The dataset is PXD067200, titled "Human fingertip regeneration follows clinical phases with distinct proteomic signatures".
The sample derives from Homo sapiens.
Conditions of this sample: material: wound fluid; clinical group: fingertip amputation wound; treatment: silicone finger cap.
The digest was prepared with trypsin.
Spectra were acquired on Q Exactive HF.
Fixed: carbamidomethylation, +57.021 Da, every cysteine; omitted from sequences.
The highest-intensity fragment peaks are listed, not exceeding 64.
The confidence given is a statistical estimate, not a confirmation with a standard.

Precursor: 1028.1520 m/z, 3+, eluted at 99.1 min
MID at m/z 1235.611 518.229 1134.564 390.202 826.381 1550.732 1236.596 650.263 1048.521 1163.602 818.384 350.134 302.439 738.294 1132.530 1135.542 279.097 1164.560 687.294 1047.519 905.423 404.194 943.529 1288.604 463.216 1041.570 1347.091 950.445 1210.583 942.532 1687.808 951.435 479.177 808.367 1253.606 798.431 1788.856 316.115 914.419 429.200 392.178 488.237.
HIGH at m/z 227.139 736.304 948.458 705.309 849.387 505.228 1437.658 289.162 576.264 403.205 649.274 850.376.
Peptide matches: none found
Observed mass: 3081.434 Da